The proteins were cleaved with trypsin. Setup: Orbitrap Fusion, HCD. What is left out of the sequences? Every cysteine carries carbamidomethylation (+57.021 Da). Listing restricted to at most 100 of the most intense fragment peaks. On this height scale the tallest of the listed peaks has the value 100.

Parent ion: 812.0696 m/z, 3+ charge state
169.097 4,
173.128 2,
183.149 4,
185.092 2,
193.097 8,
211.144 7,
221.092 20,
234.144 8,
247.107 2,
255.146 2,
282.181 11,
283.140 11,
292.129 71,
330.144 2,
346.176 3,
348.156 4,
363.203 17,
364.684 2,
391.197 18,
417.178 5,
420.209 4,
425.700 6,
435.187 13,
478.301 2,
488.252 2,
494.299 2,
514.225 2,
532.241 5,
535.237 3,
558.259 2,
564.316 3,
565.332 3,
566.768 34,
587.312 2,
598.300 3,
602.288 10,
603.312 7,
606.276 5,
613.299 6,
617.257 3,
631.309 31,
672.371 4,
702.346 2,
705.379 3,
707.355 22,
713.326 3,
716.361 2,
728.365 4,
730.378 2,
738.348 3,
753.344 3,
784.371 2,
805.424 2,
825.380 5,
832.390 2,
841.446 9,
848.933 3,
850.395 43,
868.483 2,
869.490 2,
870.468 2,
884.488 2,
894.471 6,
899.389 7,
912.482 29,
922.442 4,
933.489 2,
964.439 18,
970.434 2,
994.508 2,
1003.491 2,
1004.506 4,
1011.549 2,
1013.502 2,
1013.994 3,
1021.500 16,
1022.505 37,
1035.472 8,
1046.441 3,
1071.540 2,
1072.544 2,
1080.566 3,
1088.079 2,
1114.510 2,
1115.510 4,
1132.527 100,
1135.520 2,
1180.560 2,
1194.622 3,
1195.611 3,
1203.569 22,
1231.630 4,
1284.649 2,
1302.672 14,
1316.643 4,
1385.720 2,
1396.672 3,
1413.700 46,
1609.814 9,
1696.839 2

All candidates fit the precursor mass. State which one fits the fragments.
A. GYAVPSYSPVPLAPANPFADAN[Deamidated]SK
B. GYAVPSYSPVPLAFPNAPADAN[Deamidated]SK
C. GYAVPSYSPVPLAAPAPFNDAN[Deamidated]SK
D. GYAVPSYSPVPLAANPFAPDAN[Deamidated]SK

A = GYAVPSYSPVPLAPANPFADAN[Deamidated]SK.

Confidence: 98%
Assigned peaks: 169.10 = int. AP | 183.15 = int. PL-CO | 185.09 = int. PS | 193.10 = a2 | 211.14 = int. PL | 221.09 = b2 | 234.14 = y2 | 282.18 = int. PLA | 283.14 = int. PAN | 292.13 = b3 | 330.14 = int. PSY-H2O | 348.16 = int. PSY | 363.20 = a4 | 391.20 = b4 | 420.21 = y4 | 425.70 = y8++ | 435.19 = int. PSYS | 478.30 = int. PVPLA | 488.25 = b5 | 532.24 = int. PSYSP | 535.24 = y5 | 558.26 = y11-NH3++ | 564.32 = int. PLAPAN | 566.77 = y11++ | 598.30 = int. PANPFA | 602.29 = y12++ | 606.28 = y6 | 617.26 = int. PFADAN[Deamidated] | 631.31 = int. PSYSPV | 707.36 = y14++ | 738.35 = b7 | 753.34 = y7 | 805.42 = y16++ | 825.38 = b8 | 832.39 = y8-H2O | 848.93 = y17++ | 850.40 = y8 | 922.44 = b9 | 964.44 = y9 | 1003.49 = b10-H2O | 1013.50 = y20-H2O++ | 1013.99 = y20-NH3++ | 1021.50 = b10 | 1022.51 = y20++ | 1035.47 = y10 | 1114.51 = y11-H2O | 1115.51 = y11-NH3 | 1132.53 = y11 | 1203.57 = y12 | 1231.63 = b12 | 1284.65 = b13-H2O | 1302.67 = b13 | 1316.64 = y13 | 1396.67 = y14-NH3 | 1413.70 = y14 | 1609.81 = y16 | 1696.84 = y17